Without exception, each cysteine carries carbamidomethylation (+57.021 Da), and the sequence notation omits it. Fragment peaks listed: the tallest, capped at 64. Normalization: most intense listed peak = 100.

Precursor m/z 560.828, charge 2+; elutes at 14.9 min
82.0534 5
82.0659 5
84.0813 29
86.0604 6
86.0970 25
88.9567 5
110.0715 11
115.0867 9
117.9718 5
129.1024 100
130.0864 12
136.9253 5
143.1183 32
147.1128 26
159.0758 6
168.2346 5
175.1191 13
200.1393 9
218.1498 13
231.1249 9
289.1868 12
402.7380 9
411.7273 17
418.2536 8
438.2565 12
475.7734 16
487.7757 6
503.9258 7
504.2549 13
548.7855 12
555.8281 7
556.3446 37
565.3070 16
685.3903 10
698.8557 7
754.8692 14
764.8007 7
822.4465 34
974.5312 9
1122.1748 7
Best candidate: GLKHEPGIAAK [secure]
Matched intensity: 70%; Backbone bonds with an ion: 7 of 10; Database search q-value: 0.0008; From protein: aspartate kinase (ANACAC_01356, B0MCR4); Species: Anaerostipes caccae; Measured neutral mass: 1119.641 Da
Fragment assignments: {"84.0813": "imm(K-NH3)", "86.0970": "imm(L/I)", "110.0715": "imm(H)", "129.1024": "y1-H2O+", "130.0864": "y1-NH3+", "143.1183": "a2+", "147.1128": "y1+", "200.1393": "y2-H2O+", "218.1498": "y2+", "289.1868": "y3+", "411.7273": "y8++", "418.2536": "b4-H2O+", "475.7734": "y9++", "487.7757": "b10++", "556.3446": "y6+", "565.3070": "b5+", "685.3903": "y7+", "822.4465": "y8+"}

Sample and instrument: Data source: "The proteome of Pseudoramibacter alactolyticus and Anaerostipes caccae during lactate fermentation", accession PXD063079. The study covers Anaerostipes caccae and Pseudoramibacter alactolyticus. Mid-exponential cell pellets lysed by bead beating in deoxycholate/B-PER, TCA precipitation, reduction/alkylation, trypsin digestion, C18 tip cleanup; label-free nanoLC-MS/MS on Q Exactive, C18, positive mode, Top10 DDA. Sample details: material: cells; time: mid-exponential phase. Digestion was done with trypsin. Peptides were fragmented with HCD and the spectra were recorded on Q Exactive.